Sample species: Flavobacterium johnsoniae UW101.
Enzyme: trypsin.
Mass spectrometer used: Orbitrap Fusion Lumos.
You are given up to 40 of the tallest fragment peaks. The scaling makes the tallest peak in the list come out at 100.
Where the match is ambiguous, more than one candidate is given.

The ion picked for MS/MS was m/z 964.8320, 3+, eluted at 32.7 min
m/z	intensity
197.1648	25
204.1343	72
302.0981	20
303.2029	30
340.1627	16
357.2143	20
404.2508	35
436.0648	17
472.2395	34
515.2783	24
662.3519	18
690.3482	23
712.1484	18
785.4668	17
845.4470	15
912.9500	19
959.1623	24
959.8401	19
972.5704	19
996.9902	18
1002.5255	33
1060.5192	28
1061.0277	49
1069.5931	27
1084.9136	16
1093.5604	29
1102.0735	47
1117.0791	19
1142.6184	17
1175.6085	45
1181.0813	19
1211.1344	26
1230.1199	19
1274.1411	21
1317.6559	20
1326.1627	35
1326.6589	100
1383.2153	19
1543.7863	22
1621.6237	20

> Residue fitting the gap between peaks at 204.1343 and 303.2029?
The gap is 99.0686, which matches valine (V), residue mass 99.0684.

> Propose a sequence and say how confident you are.
KIDDAFAQTTIQGDRYPAQIQQTVGK (very high)

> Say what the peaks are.
204.1343 -> y2, 302.0981 -> int. DDA, 303.2029 -> y3, 357.2143 -> b3, 404.2508 -> y4, 472.2395 -> b4, 515.2783 -> y5-NH3, 662.3519 -> a6, 690.3482 -> b6, 959.1623 -> parent-NH3^3, 1002.5255 -> y18^2, 1060.5192 -> b19^2, 1061.0277 -> b19^2 iso1, 1069.5931 -> y10, 1093.5604 -> y20-NH3^2, 1102.0735 -> y20^2, 1117.0791 -> b20^2, 1175.6085 -> y21^2, 1181.0813 -> b21^2, 1211.1344 -> y22^2, 1317.6559 -> y24-NH3^2, 1326.1627 -> y24^2, 1326.6589 -> y24^2 iso1, 1543.7863 -> y14-NH3

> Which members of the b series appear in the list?
b3, b4, b6, b19, b20 and b21.

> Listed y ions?
y2, y3, y4, y10, y18, y20, y21, y22 and y24.

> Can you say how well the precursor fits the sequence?
Against the calculated m/z of 964.8332, the error is -1.2 ppm.